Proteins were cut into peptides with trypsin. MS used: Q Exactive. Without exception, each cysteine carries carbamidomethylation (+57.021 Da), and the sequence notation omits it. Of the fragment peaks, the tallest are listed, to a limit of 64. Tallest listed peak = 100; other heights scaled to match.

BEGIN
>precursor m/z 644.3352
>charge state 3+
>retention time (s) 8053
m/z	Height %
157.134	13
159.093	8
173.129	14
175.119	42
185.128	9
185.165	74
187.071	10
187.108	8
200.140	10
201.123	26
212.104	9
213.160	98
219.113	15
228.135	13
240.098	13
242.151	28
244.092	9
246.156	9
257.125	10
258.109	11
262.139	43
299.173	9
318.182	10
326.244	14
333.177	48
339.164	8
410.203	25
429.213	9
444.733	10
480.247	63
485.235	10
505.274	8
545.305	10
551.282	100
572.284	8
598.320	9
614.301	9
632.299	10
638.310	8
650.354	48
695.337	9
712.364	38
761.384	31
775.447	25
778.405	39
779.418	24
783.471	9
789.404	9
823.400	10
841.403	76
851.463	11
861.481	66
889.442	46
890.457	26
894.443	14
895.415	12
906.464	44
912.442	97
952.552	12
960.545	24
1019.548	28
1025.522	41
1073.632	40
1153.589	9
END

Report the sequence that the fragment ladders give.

Given a precursor m/z of 644.3352 and a charge of 3+, the neutral mass equals 1929.984 Da.

The y ions, taken from the C-terminus, build up from water plus a proton (19.018):
y2 262.139: +243.121 = a gap that may be D + K, or R + S (this step gives no order)
y3 333.177: +71.038 = A
y4 480.247: +147.070 = F
y5 551.282: +71.035 = A
y6 650.354: +99.072 = V
y7 778.405: +128.051 = Q
y8 906.464: +128.059 = Q
y9 1019.548: +113.084 = L/I
Remaining mass between the last y ion and MH+: 911.44 = unidentified residues

b series, read from the N-terminus, beginning at a proton (1.007):
b? 485.235: +484.228 = unidentified residues
b? 598.320: +113.085 = L/I
b? 712.364: +114.044 = N
b? 841.403: +129.039 = E
b? 912.442: +71.039 = A
b? 1025.522: +113.080 = L/I
b? 1153.589: +128.067 = Q

Result: [gap 484.228]LNEALQQVAFA[gap 243.121], incomplete where a mass is shown. I and L are not distinguished.

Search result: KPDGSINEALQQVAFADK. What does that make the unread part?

Gap 484.228 -> KPDGS (484.228)
Gap 243.121 -> DK (243.122)
The whole peptide comes to 1929.980 Da, against 1929.984 measured.

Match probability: 0.99
Identified fragments:
y2: 262.139
y3: 333.177
y4: 480.247
y5: 551.282
y6: 650.354
y7: 778.405
y8: 906.464
y9: 1019.548
b5: 485.235
b6: 598.320
b7: 712.364
b8: 841.403
b9: 912.442
b10: 1025.522
b11: 1153.589
y7-NH3: 761.384
y8-NH3: 889.442
y8-H2O++: 444.733
b7-NH3: 695.337
b8-H2O: 823.400
b9-H2O: 894.443
b9-NH3: 895.415
int AL-CO: 157.134
int SI-CO: 173.129
int AL: 185.128
int AD: 187.071
int IN-CO: 200.140
int SI: 201.123
int AF: 219.113
int IN: 228.135
int LQ: 242.151
int NE: 244.092
int QQ: 257.125
int QVA: 299.173
int VAF: 318.182
Probably co-isolated: IVLVSSILTNAR [z=2] - y1 175.119, b2 213.160, y2 246.156, b3 326.244, y8 861.481, y9 960.545, y10 1073.632